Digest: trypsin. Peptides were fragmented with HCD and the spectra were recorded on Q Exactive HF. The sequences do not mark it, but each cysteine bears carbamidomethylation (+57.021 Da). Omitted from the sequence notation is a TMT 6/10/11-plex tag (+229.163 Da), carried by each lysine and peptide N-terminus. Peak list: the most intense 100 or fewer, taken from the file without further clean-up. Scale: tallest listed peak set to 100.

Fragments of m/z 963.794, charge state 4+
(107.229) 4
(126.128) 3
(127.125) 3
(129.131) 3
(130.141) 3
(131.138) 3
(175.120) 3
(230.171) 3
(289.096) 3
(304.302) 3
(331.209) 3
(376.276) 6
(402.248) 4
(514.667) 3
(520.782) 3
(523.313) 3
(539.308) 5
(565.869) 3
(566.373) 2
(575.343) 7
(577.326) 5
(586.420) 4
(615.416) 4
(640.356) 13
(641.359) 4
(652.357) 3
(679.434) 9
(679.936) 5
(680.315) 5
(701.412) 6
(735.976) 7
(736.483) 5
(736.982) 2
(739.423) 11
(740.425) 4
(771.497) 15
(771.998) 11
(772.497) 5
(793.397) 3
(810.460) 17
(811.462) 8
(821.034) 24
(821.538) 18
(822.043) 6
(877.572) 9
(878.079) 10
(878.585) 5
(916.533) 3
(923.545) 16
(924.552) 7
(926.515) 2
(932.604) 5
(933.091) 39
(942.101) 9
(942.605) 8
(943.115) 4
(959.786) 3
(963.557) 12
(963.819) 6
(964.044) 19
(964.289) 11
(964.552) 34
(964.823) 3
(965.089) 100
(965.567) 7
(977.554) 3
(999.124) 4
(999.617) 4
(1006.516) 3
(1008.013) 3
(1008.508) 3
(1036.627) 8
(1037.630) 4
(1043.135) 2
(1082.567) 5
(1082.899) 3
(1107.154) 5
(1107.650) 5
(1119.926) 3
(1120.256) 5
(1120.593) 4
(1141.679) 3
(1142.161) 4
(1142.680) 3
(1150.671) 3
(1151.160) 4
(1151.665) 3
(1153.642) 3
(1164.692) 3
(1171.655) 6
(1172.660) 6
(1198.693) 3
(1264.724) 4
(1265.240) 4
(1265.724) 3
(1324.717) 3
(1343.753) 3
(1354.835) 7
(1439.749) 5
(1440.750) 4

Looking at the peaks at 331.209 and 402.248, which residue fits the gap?
They sit 71.039 apart, and that matches alanine (A) (residue mass 71.037).

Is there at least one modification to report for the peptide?
Negative.

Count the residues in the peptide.
31 amino acid residues.

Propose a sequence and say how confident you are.
- SVFKPIVQIAVIENSESLDCQLLAVTHAGVR [very strong, 99%]

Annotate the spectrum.
175.120 -> y1+ +R, 331.209 -> y3+ +GV, 402.248 -> y4+ +A, 539.308 -> y5+ +H, 640.356 -> y6+ +T, 739.423 -> y7+ +V, 810.460 -> y8+ +A, 923.545 -> y9+ +L, 1036.627 -> y10+ +L, 1164.692 -> y11+ +Q, 1324.717 -> y12+ +C, 1439.749 -> y13+ +D, 565.869 -> b6++, 615.416 -> b7++ +V, 679.434 -> b8++ +Q, 735.976 -> b9++ +I, 771.497 -> b10++ +A, 821.034 -> b11++ +V, 877.572 -> b12++ +I, 942.101 -> b13++ +E, 999.124 -> b14++ +N, 1107.154 -> b16++ +SE, 1150.671 -> b17++ +S, 1264.724 -> b19++ +LD, 933.091 -> b13-H2O++, 1141.679 -> b17-H2O++, 1142.161 -> b17-NH3++, 1198.693 -> b18-NH3++, 289.096 -> internal-CQ, 230.171 -> tag ion, 126.128 -> reporter ion, 127.125 -> reporter ion, 129.131 -> reporter ion, 130.141 -> reporter ion, 131.138 -> reporter ion, 566.373 -> b6++ M+1, 641.359 -> y6+ M+1, 679.936 -> b8++ M+1, 736.483 -> b9++ M+1, 736.982 -> b9++ M+2, 740.425 -> y7+ M+1, 771.998 -> b10++ M+1, 772.497 -> b10++ M+2, 811.462 -> y8+ M+1, 821.538 -> b11++ M+1, 822.043 -> b11++ M+2, 878.079 -> b12++ M+1, 878.585 -> b12++ M+2, 924.552 -> y9+ M+1, 942.605 -> b13++ M+1, 943.115 -> b13++ M+2, 1037.630 -> y10+ M+1, 1107.650 -> b16++ M+1, 1440.750 -> y13+ M+1

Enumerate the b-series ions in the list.
b6, b7, b8, b9, b10, b11, b12, b13, b14, b16, b17 and b19.

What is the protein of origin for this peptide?
Nuclear pore complex protein Nup155 (Nup155, P37199), residues 336 to 366.

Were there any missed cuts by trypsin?
There are none.